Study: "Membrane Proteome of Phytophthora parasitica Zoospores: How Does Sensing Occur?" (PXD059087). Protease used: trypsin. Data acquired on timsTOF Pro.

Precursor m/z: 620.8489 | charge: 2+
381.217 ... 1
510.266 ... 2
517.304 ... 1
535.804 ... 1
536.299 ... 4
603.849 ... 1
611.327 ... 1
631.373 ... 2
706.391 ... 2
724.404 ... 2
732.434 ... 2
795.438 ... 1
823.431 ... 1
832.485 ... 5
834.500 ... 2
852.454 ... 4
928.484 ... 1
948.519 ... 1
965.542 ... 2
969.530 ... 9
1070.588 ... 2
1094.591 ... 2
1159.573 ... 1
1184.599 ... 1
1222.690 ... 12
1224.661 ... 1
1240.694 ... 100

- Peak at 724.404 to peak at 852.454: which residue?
  Observed 128.050, residue mass 128.059, matched to glutamine (Q).

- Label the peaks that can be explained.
  517.304 y4 | 832.485 y7 | 969.530 y8 | 1070.588 y9 | 535.804 y9^2 | 510.266 b5 | 724.404 b7 | 852.454 b8 | 965.542 b9 | 1094.591 b10 | 706.391 b7-18 | 948.519 b9-17 | 1240.694 precursor

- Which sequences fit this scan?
  GITHTTIQIEK
Confidence: 0.99

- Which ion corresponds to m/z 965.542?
  It is b9 at m/z 965.542: the first 9 residues (GITHTTIQI), charge 1+.

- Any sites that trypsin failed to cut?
  No missed sites.